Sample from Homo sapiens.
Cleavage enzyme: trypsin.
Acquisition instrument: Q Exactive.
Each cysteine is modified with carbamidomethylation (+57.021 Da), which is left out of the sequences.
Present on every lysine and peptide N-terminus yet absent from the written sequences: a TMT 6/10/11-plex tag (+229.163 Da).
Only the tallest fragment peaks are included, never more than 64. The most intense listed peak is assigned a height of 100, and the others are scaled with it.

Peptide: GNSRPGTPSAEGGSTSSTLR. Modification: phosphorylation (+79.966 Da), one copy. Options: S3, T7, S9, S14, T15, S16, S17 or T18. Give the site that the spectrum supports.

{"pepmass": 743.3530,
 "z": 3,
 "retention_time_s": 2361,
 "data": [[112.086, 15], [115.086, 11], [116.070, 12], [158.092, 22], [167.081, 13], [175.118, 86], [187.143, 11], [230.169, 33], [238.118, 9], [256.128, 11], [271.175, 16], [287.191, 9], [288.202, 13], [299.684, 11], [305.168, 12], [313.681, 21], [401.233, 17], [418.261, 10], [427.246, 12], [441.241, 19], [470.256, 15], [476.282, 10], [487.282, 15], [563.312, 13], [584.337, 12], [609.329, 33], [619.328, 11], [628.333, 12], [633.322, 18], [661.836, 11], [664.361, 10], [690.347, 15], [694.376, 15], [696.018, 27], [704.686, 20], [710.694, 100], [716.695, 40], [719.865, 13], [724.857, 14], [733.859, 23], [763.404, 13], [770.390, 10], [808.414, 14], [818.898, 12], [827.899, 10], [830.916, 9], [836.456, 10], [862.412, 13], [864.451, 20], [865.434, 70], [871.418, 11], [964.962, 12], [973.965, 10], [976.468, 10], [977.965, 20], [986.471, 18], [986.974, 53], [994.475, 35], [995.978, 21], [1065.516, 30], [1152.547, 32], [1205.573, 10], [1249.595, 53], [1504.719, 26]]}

S3, not T7, is consistent with y(17)++ at 830.916 and y(16) at 1504.719. The assignment to S3 agrees with y(12) at 1152.547, y(13) at 1249.595 and y(16) at 1504.719, while the assignment to S9 does not. A fit to y(10) at 994.475, y(12) at 1152.547 and y(13) at 1249.595 is obtained with S3 and not with S14. With the modification at S3, the peptide reads GNS[Phospho]RPGTPSAEGGSTSSTLR.

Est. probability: 0.99
Interpreted peaks: 710.69 p-H3PO4+++, 175.12 y(1), 865.43 y(9), 1249.60 y(13), 994.48 y(10), 230.17 whole tag, 1152.55 y(12), 1065.52 y(11), 1504.72 y(16), 733.86 b(14)-H3PO4++, 158.09 y(1)-NH3, 313.68 b(4)-H3PO4++, 441.24 b(7)-H3PO4++, 633.32 b(11)-H3PO4++, 401.23 b(2), 271.18 y(2)-NH3, 112.09 imm R-NH3, 470.26 b(3)-H3PO4, 690.35 b(13)-H3PO4++, 808.41 y(8), 288.20 y(2), 563.31 y(5), 661.84 b(12)-H3PO4++, 256.13 internal-PGT, 871.42 b(17)-H3PO4++, 827.90 b(16)-H3PO4++, 664.36 y(6), 476.28 y(4), 976.47 y(10)-H2O, 238.12 internal-PGT-H2O, 287.19 b(1), 830.92 y(17)++